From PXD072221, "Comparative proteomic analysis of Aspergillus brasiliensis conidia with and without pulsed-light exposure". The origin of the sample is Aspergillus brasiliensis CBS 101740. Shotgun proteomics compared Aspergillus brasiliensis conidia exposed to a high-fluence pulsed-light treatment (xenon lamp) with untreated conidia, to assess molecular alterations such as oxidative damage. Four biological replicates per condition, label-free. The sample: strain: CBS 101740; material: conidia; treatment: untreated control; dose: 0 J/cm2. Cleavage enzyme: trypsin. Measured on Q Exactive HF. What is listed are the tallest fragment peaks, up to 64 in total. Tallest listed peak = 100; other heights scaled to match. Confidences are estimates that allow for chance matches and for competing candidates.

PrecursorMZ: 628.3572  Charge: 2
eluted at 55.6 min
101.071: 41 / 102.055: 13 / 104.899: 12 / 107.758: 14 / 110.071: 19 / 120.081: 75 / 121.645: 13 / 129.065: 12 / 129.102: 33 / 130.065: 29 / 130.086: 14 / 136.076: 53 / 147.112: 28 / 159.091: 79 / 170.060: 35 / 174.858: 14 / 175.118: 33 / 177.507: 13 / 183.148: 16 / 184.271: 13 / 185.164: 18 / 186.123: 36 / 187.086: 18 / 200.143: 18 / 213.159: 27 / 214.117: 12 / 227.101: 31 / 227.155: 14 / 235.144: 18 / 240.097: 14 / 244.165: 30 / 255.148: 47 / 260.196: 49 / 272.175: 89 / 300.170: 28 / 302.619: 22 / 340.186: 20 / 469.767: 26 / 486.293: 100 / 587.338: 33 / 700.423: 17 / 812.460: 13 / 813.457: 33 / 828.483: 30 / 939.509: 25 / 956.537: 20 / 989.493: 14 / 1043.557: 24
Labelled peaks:
ion	m/z
y1 +K	147.112
y2 +I	260.196
y4 +PE	486.293
y5 +T	587.338
y6 +I	700.423
y7 +Q	828.483
y8 +Q	956.537
b2 +WL	300.170
y1-H2O	129.102
y1-NH3	130.086
y8-NH3	939.509
y8-H2O^2	469.767
a2	272.175
internal PEI	340.186
immonium Q	101.071
immonium E	102.055
immonium W	159.091
ID: WLQQITPEIK - almost certain
Modified residues: none | Formula: C59H94N14O16 | Calculated mass: 1254.6972 Da | Precursor error: +2.1 ppm | Bond coverage: 7 of 9 | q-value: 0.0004 | From protein: Importin-95 (ASPBRDRAFT_27253, A0A1L9UR95) | Protein positions: 80-89 | Protein's organism: Aspergillus brasiliensis